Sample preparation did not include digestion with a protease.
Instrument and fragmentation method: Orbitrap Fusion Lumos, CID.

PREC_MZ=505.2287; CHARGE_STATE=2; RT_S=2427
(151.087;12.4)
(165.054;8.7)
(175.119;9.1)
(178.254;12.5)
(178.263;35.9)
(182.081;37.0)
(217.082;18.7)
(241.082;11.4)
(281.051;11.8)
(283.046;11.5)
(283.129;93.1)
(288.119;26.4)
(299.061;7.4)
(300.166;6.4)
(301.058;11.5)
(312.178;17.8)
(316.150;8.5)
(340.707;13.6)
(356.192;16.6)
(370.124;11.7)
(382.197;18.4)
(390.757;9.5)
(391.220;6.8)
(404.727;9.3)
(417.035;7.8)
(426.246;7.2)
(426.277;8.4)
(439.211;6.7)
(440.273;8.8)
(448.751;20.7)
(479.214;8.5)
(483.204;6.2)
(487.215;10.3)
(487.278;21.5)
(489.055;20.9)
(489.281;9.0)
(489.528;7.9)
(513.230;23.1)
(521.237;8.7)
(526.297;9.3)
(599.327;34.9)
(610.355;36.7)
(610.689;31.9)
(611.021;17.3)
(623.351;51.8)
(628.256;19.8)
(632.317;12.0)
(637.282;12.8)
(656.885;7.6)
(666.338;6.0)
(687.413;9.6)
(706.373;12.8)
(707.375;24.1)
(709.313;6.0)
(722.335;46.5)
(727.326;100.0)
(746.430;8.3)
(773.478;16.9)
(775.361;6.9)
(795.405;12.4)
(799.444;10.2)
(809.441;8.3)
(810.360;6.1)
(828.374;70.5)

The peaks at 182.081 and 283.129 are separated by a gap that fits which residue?
Taking the difference yields 101.048, in agreement with threonine (T), residue mass 101.048.

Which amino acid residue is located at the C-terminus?
Tyrosine, i.e. Y.

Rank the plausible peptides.
1) SEAPQDVTY (confidence 99%)

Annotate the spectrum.
y1+ 182.081
y2+ 283.129
y3+ 382.197
y6+ 722.335
b2+ 217.082
b3+ 288.119
b5+ 513.230
b6+ 628.256
b7+ 727.326
b8+ 828.374
y4-H2O+ 479.214
y7-H2O+ 775.361
b7-H2O+ 709.313
b8-H2O+ 810.360
int. DVT 316.150

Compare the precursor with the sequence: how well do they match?
A theoretical m/z of 505.2273 puts the error at +2.8 ppm.